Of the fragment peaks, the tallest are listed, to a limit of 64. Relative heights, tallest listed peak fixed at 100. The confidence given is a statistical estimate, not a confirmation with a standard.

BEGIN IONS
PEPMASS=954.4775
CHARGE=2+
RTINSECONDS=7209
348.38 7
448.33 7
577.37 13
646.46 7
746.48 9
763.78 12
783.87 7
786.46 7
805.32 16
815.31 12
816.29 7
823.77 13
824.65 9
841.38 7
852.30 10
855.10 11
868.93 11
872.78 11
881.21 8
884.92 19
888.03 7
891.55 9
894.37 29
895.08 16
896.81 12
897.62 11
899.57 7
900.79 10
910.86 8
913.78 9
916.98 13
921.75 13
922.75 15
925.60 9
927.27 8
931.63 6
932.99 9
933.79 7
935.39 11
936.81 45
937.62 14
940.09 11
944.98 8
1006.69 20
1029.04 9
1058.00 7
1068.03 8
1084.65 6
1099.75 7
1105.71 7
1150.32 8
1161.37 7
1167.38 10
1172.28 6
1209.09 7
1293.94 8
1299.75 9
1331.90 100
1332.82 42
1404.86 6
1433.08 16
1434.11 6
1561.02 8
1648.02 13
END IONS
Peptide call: M(ox)ISQTPEVTC(cam)VVVDVSK
Match probability: 0.99
PTMs: oxidation on M1 and carbamidomethylation on C10
Chemical formula: C80H138N20O29S2
Calculated mass: 1906.9380 Da
Precursor mass error: +1.3 ppm
Explained intensity: 28%
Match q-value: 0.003
Residues the ladder does not order: Q4-T5, P6-E7, T9-K17
Fragment ions:
348.38  b3
577.37  b5
786.46  b7-NH3
881.21  y16++
1006.69  y9
1105.71  y10
1331.90  y12
1332.82  y12 13C
1561.02  y14
1648.02  y15

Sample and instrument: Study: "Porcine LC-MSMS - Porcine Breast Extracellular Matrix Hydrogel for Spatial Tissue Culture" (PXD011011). Derived from Sus scrofa domesticus. Sample details: material: decellularized breast fatty tissue extracellular matrix. The proteins underwent trypsin digestion. MS instrument: LTQ Orbitrap Elite. The fragment scans are low resolution (about ±0.5 m/z).